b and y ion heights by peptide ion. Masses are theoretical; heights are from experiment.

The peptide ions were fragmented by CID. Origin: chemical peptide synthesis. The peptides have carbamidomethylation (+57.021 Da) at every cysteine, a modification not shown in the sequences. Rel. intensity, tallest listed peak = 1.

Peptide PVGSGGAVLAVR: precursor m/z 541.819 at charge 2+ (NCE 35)
175.119/0.010 [y(1)]
197.128/0.120 [b(2)]
254.150/0.060 [b(3)]
274.187/0.020 [y(2)]
341.182/0.050 [b(4)]
345.224/0.070 [y(3)]
398.203/0.020 [b(5)]
443.759/0.020 [y(10)^2]
455.225/0.020 [b(6)]
458.309/0.130 [y(4)]
493.293/0.070 [y(11)^2]
526.262/0.050 [b(7)]
557.377/0.110 [y(5)]
625.330/0.070 [b(8)]
628.414/0.060 [y(6)]
685.436/0.120 [y(7)]
738.414/0.100 [b(9)]
742.457/0.240 [y(8)]
809.452/0.020 [b(10)]
829.489/0.110 [y(9)]
886.510/1.000 [y(10)]
908.520/0.030 [b(11)]
985.579/0.070 [y(11)]

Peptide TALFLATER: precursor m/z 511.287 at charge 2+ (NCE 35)
173.092/0.250 [b(2)]
175.119/0.040 [y(1)]
286.176/0.350 [b(3)]
304.162/0.110 [y(2)]
405.209/0.580 [y(3)]
425.245/0.310 [y(7)^2]
433.245/0.430 [b(4)]
476.246/0.950 [y(4)]
546.329/0.480 [b(5)]
589.330/0.900 [y(5)]
617.366/0.260 [b(6)]
718.413/0.080 [b(7)]
736.399/1.000 [y(6)]
847.456/0.050 [b(8)]
849.483/0.720 [y(7)]

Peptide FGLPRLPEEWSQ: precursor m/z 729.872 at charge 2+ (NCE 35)
234.108/0.176 [y(2)]
318.181/0.066 [b(3)]
415.234/0.011 [b(4)]
420.188/0.132 [y(3)]
455.761/0.022 [b(8)^2]
549.230/0.066 [y(4)]
571.335/0.912 [b(5)]
613.322/0.176 [b(10)^2]
627.828/0.143 [y(10)^2]
656.338/0.549 [y(11)^2]
678.273/0.055 [y(5)]
684.419/1.000 [b(6)]
775.326/0.417 [y(6)]
781.472/0.022 [b(7)]
888.410/0.121 [y(7)]
910.515/0.154 [b(8)]
1039.557/0.461 [b(9)]
1044.511/0.011 [y(8)]
1141.564/0.341 [y(9)]
1225.636/0.626 [b(10)]
1311.669/0.088 [y(11)]
1312.668/0.461 [b(11)]

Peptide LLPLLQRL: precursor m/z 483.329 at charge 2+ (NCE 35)
227.175/0.070 [b(2)]
370.245/1.000 [y(6)^2]
416.262/0.020 [y(3)]
417.782/0.050 [b(7)^2]
529.346/0.020 [y(4)]
550.396/0.020 [b(5)]
739.482/0.200 [y(6)]

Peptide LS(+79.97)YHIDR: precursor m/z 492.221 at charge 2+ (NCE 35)
175.119/0.760 [y(1)]
270.648/0.450 [y(4)^2]
281.090/0.160 [b(2)]
290.146/0.320 [y(2)]
291.110/0.090 [b(4)^2]
347.652/0.020 [b(5)^2]
352.180/0.770 [y(5)^2]
403.230/0.510 [y(3)]
405.165/0.090 [b(6)^2]
435.679/1.000 [y(6)^2]
540.289/0.600 [y(4)]
581.212/0.130 [b(4)]
694.296/0.140 [b(5)]
703.352/0.260 [y(5)]
809.323/0.380 [b(6)]
870.351/0.040 [y(6)]

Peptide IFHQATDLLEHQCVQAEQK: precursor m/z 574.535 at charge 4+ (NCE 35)
199.613/0.010 [b(3)^2]
261.160/0.020 [b(2)]
275.171/0.080 [y(2)]
299.161/0.020 [b(5)^2]
302.158/0.050 [y(5)^2]
349.685/0.100 [b(6)^2]
351.693/0.040 [y(6)^2]
376.514/0.010 [y(9)^3]
398.219/0.110 [b(3)]
404.214/0.050 [y(3)]
407.198/0.300 [b(7)^2]
431.708/0.040 [y(7)^2]
435.891/0.020 [b(11)^3]
457.222/0.130 [y(11)^3]
463.740/0.270 [b(8)^2]
475.251/0.570 [y(4)]
478.577/0.050 [b(12)^3]
494.917/0.200 [y(12)^3]
520.282/0.230 [b(9)^2]
526.277/0.110 [b(4)]
531.921/0.400 [b(13)^3]
533.259/0.100 [y(13)^3]
564.267/0.140 [y(9)^2]
566.942/0.090 [y(14)^3]
584.803/0.030 [b(10)^2]
590.621/0.020 [y(15)^3]
597.314/0.060 [b(5)]
603.310/0.630 [y(5)]
607.630/0.090 [b(15)^3]
628.788/1.000 [y(10)^2]
631.309/0.120 [b(16)^3]
633.307/0.050 [y(16)^3]
653.333/0.070 [b(11)^2]
674.323/0.070 [b(17)^3]
678.994/0.170 [y(17)^3]
685.330/0.740 [y(11)^2]
698.362/0.080 [b(6)]
702.378/0.090 [y(6)]
717.009/0.030 [b(18)^3]
717.362/0.200 [b(12)^2]
728.016/0.400 [y(18)^3]
741.872/0.460 [y(12)^2]
797.378/0.820 [b(13)^2]
799.386/0.730 [y(13)^2]
813.389/0.250 [b(7)]
846.912/0.320 [b(14)^2]
849.909/0.170 [y(14)^2]
862.409/0.050 [y(7)]
910.941/0.080 [b(15)^2]
926.473/0.190 [b(8)]
946.460/0.070 [b(16)^2]
990.467/0.020 [y(8)]

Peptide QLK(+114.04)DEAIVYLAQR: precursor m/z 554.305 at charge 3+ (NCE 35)
175.119/0.040 [y(1)]
242.150/0.010 [b(2)]
242.648/0.010 [b(3)^2]
303.178/0.130 [y(2)]
325.685/0.100 [y(5)^2]
364.682/0.010 [b(5)^2]
374.215/0.620 [y(3)]
375.219/0.280 [y(6)^2]
400.201/0.030 [b(6)^2]
431.761/0.050 [y(7)^2]
456.743/0.190 [b(7)^2]
467.279/0.020 [y(8)^2]
484.288/0.010 [b(3)]
487.299/0.410 [y(4)]
506.277/0.440 [b(8)^2]
531.801/0.060 [y(9)^2]
587.809/0.210 [b(9)^2]
599.315/0.030 [b(4)]
644.351/1.000 [b(10)^2]
650.362/0.630 [y(5)]
679.869/0.100 [b(11)^2]
710.383/0.070 [y(11)^2]
728.357/0.020 [b(5)]
743.899/0.090 [b(12)^2]
749.430/0.250 [y(6)]
766.925/0.010 [y(12)^2]
799.394/0.040 [b(6)]
862.515/0.020 [y(7)]
912.479/0.110 [b(7)]
933.552/0.010 [y(8)]
1011.547/0.050 [b(8)]

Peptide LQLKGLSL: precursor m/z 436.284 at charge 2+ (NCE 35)
132.102/0.050 [y(1)]
219.134/0.120 [y(2)]
242.150/0.420 [b(2)]
355.234/0.070 [b(3)]
370.737/0.250 [b(7)^2]
379.742/0.070 [y(7)^2]
389.239/0.020 [y(4)]
483.329/0.010 [b(4)]
517.334/0.140 [y(5)]
630.419/1.000 [y(6)]
653.434/0.150 [b(6)]
740.466/0.170 [b(7)]
758.477/0.060 [y(7)]

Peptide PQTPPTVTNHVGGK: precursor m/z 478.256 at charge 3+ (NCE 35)
226.119/0.182 [b(2)]
261.156/0.065 [y(3)]
306.167/0.026 [y(6)^2]
327.166/0.104 [b(3)]
356.690/0.104 [y(7)^2]
360.224/0.052 [y(4)]
406.225/0.091 [y(8)^2]
424.219/0.026 [b(4)]
456.749/0.130 [y(9)^2]
497.283/0.052 [y(5)]
505.275/0.078 [y(10)^2]
537.272/0.039 [b(10)^2]
553.801/0.260 [y(11)^2]
586.807/0.104 [b(11)^2]
604.325/1.000 [y(12)^2]
611.326/0.091 [y(6)]
615.317/0.026 [b(12)^2]
622.320/0.091 [b(6)]
643.828/0.052 [b(13)^2]
668.354/0.039 [y(13)^2]
712.374/0.182 [y(7)]
721.388/0.104 [b(7)]
811.442/0.026 [y(8)]
1009.543/0.039 [y(10)]

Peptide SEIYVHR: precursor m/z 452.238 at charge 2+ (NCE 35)
175.119/0.120 [y(1)]
217.082/0.530 [b(2)]
287.658/0.020 [y(4)^2]
312.178/0.220 [y(2)]
330.166/0.200 [b(3)]
344.200/0.720 [y(5)^2]
408.722/0.080 [y(6)^2]
411.246/0.430 [y(3)]
493.229/0.070 [b(4)]
574.310/1.000 [y(4)]
592.298/0.040 [b(5)]
687.394/0.560 [y(5)]
729.357/0.090 [b(6)]

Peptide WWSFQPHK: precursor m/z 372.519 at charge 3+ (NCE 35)
147.113/0.030 [y(1)]
191.116/0.040 [y(3)^2]
284.172/0.020 [y(2)]
328.679/0.030 [y(5)^2]
381.224/0.410 [y(3)]
460.198/0.010 [b(3)]
465.235/0.500 [y(7)^2]
485.222/1.000 [b(7)^2]
509.283/0.040 [y(4)]
607.266/0.100 [b(4)]
656.352/0.010 [y(5)]

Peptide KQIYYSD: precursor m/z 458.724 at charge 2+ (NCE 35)
134.045/0.120 [y(1)]
221.077/0.600 [y(2)]
257.161/0.050 [b(2)]
348.689/0.030 [b(5)^2]
370.245/0.850 [b(3)]
384.140/0.510 [y(3)]
392.205/0.160 [b(6)^2]
533.308/0.540 [b(4)]
547.203/0.730 [y(4)]
660.288/0.140 [y(5)]
696.372/1.000 [b(5)]
783.404/0.900 [b(6)]
788.346/0.030 [y(6)]